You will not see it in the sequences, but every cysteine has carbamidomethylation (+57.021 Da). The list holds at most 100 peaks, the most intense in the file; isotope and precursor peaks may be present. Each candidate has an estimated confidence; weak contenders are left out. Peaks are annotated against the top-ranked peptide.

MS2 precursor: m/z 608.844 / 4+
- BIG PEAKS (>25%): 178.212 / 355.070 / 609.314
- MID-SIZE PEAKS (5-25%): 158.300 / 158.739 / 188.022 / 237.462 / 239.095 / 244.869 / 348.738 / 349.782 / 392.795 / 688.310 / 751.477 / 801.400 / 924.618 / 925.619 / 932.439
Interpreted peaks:
  688.31 b6
  801.40 b7
  924.62 y7
  925.62 y7 iso1
  932.44 b8
Assignment: RFDDPGLMLMGFKPLVLLK[GG]K
ID confidence: weak
Measured neutral mass: 2431.347 Da

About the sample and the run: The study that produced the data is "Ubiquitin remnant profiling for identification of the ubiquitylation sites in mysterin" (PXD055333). The material is from Homo sapiens. HEK293T lysates trypsin-digested; K-ε-GG ubiquitin remnant peptides enriched (PTMScan kit); EASY-nLC 1200 C18 120-min gradient; Orbitrap Fusion Lumos DDA, HCD 30%. Experimental condition: strain: HEK293T; material: cells; genotype: mysterin RING finger and RZ finger mutant (H4014N/H4509A) overexpression; extract: K-ε-GG ubiquitin remnant peptide enrichment. Digestion: trypsin. Fragment spectra were generated by HCD and measured on Orbitrap Fusion Lumos.